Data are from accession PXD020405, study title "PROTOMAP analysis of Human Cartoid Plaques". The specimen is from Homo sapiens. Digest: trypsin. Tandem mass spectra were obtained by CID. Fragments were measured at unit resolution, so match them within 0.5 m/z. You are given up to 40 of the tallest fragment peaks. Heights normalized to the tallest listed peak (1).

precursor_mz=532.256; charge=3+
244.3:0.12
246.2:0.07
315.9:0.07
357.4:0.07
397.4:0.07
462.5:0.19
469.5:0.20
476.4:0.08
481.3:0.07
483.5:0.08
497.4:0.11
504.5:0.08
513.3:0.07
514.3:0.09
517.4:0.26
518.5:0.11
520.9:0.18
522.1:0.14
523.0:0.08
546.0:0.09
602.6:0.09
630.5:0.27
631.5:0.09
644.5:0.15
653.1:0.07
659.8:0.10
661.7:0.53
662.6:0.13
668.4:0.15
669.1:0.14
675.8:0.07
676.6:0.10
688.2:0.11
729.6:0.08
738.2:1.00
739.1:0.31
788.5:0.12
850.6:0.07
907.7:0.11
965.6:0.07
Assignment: C[+71.0371]VNHYGGYLC[+57.0215]LPK
Confidence in the match: fair
Fragment ions:
244.3:0.12 = y2
246.2:0.07 = a2
315.9:0.07 = y5++
357.4:0.07 = y3
397.4:0.07 = y6++
462.5:0.19 = none
469.5:0.20 = none
476.4:0.08 = none
481.3:0.07 = none
483.5:0.08 = b8++
497.4:0.11 = a4
504.5:0.08 = none
513.3:0.07 = none
514.3:0.09 = none
517.4:0.26 = y4
518.5:0.11 = y4 13C
520.9:0.18 = none
522.1:0.14 = none
523.0:0.08 = none
546.0:0.09 = none
602.6:0.09 = none
630.5:0.27 = y5
631.5:0.09 = y5 13C
644.5:0.15 = none
653.1:0.07 = none
659.8:0.10 = none
661.7:0.53 = y11++
662.6:0.13 = none
668.4:0.15 = none
669.1:0.14 = none
675.8:0.07 = none
676.6:0.10 = b11++
688.2:0.11 = b5
729.6:0.08 = none
738.2:1.00 = none
739.1:0.31 = none
788.5:0.12 = none
850.6:0.07 = y7
907.7:0.11 = y8
965.6:0.07 = b8